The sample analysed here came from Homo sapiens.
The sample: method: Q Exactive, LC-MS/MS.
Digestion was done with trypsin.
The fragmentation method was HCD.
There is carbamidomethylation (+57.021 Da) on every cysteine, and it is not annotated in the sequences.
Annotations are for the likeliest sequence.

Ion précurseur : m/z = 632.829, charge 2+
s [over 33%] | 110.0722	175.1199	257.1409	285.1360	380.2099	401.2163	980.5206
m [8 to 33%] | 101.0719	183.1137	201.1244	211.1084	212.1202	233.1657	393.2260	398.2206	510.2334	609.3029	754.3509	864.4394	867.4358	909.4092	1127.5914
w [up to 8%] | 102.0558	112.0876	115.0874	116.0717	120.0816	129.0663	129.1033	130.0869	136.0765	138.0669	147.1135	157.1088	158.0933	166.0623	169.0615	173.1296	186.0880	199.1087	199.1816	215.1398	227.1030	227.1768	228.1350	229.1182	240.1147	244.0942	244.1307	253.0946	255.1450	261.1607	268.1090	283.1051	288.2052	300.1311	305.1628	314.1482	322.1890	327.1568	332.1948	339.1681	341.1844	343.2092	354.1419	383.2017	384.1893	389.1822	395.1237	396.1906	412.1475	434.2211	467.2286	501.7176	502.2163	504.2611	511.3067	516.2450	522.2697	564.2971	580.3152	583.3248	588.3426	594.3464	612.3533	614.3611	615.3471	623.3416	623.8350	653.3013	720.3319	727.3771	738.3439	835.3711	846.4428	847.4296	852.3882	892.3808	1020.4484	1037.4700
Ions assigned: immonium E 102.0558, immonium H 110.0722, immonium R-NH3 112.0876, immonium F 120.0816, y1-H2O 157.1088, y1-NH3 158.0933, y1 175.1199, int PE-CO 199.1087, int IL-CO 199.1816, int LT 215.1398, int PE 227.1030, int IL 227.1768, int FI-CO 233.1657, int HD 253.0946, a2 257.1409, int FI 261.1607, b2 285.1360, y5^2+ 327.1568, int THD 354.1419, b3-H2O 380.2099, y3-H2O 383.2017, y3-NH3 384.1893, b3 398.2206, y3 401.2163, y7^2+ 434.2211, int LTHD 467.2286, b4 511.3067, y4 516.2450, y9^2+ 564.2971, b5-H2O 594.3464, b5 612.3533, y5 653.3013, y6 754.3509, b7 864.4394, y7 867.4358, y8 980.5206, y9 1127.5914
Suggested sequence: HFILTHDPER (99%)
Chemical formula: C57H85N17O16
Monoisotopic mass: 1263.6360 Da
Share of listed intensity explained: 66%
Protein: D-amino-acid oxidase (DAO, P14920)
Taxon: Homo sapiens
Precursor neutral mass: 1263.643 Da